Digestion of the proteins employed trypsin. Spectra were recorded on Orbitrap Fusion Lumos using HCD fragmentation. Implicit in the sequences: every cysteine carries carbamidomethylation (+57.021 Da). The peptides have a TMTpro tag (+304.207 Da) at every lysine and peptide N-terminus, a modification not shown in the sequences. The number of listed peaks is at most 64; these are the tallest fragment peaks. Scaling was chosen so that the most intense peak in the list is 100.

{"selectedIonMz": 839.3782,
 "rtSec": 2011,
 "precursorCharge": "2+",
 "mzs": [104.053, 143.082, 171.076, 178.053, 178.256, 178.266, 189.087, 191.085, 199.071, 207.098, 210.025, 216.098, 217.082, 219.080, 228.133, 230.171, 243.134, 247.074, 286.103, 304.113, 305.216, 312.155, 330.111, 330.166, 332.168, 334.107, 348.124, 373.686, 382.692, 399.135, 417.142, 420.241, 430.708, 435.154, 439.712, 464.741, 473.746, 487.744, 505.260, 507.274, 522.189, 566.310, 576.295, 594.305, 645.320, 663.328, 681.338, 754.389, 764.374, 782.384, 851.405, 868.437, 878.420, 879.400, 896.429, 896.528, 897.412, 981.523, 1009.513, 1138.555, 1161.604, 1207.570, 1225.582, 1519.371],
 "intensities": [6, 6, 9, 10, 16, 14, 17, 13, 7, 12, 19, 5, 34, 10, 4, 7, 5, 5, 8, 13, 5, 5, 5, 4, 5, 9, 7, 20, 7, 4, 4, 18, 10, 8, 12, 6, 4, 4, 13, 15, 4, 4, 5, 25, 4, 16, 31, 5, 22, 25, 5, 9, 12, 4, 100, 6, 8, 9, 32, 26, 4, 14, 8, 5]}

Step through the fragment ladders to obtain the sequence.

With m/z 839.3782 and charge 2+, the precursor has a neutral mass of 1676.742 Da.

b ions read from the N-terminal end; the starting point is a proton (1.007):
b1 420.241: +419.234 = D with the terminal +304.21
b2 507.274: +87.033 = S
b3 594.305: +87.031 = S
b4 681.338: +87.033 = S
b5 782.384: +101.046 = T
b6 896.429: +114.045 = N
b7 1009.513: +113.084 = L/I
b8 1138.555: +129.042 = E
b9 1225.582: +87.027 = S
Final b -> MH+ less water: 434.16 = an unread stretch

Together the steps give DSSSTNLES[434.16 Da], with each open stretch written as its mass. Any L could be I.

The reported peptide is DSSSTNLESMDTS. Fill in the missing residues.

MDTS accounts for the 434.16 gap (calc. 434.147).
Peptide mass: 1676.737 Da (calculated).

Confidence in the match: firm, 99%
Peak assignments: 207.098 is y2, 420.241 is b1, 507.274 is b2, 594.305 is b3, 681.338 is b4, 782.384 is b5, 896.429 is b6, 1009.513 is b7, 1138.555 is b8, 1225.582 is b9, 189.087 is y2-H2O, 304.113 is y3-H2O, 435.154 is y4-H2O, 522.189 is y5-H2O, 576.295 is b3-H2O, 663.328 is b4-H2O, 764.374 is b5-H2O, 878.420 is b6-H2O, 879.400 is b6-NH3, 1207.570 is b9-H2O, 566.310 is a3, 754.389 is a5, 868.437 is a6, 981.523 is a7, 191.085 is int(SM-CO), 199.071 is int(ES-H2O), 216.098 is int(TN), 217.082 is int(ES), 219.080 is int(SM), 228.133 is int(NL), 243.134 is int(LE), 247.074 is int(MD), 312.155 is int(LES-H2O), 330.111 is int(ESM-H2O), 330.166 is int(LES), 334.107 is int(SMD), 348.124 is int(ESM), 104.053 is immonium M, 305.216 is cleaved tag